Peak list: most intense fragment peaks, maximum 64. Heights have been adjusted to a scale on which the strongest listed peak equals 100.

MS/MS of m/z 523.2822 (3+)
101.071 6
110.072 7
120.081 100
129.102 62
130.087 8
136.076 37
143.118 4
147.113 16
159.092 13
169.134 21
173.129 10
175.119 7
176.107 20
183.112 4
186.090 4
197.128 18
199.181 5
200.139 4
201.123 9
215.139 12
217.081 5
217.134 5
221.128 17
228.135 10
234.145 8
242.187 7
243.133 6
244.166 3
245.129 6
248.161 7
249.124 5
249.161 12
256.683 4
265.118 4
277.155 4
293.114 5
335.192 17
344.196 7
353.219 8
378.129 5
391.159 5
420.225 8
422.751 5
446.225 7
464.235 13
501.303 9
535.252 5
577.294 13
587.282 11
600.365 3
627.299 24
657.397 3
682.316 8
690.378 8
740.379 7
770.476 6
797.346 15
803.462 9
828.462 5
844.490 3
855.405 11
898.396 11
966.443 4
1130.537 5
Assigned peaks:
mz,ion
147.11,y1 +K
248.16,y2 +T
335.19,y3 +S
464.24,y4 +E
627.30,y5 +Y
740.38,y6 +L
855.41,y7 +D
1130.54,y9 +FQ
242.19,b2 +LK
828.46,b7
129.10,y1-H2O
130.09,y1-NH3
159.09,y3-H2O²⁺
446.23,y4-H2O
966.44,y8-NH3
344.20,int PVF
391.16,int FQD
587.28,int PVFQD
101.07,immonium Q
120.08,immonium F
136.08,immonium Y
Match: LKPVFQDLYESTK
Confidence: 99%
Error: -2.9 ppm | Explained intensity: 52% | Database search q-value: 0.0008 | Protein match: Ketol-acid reductoisomerase, mitochondrial (ILV5, P06168) | Species: Saccharomyces cerevisiae | Cleavage: one end was not made by the enzyme | Residues the ladder does not order: L1-K2, P3-V4, F5-Q6

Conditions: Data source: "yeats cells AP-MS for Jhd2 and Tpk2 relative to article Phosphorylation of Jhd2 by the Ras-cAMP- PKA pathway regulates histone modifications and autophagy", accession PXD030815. In terms of species, the sample is from Saccharomyces cerevisiae. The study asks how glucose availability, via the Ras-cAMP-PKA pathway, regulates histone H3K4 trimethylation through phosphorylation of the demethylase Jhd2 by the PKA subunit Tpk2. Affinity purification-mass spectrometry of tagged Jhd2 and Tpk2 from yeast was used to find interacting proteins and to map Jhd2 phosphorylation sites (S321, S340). Conditions of this sample: material: affinity-purified protein complexes from cell lysate; medium: YPD rich medium; time: grown to OD600 1.0; extract: anti-FLAG or IgG bead affinity purification, on-bead trypsin digest. Protease: trypsin. How were the spectra acquired? On Q Exactive HF, using HCD.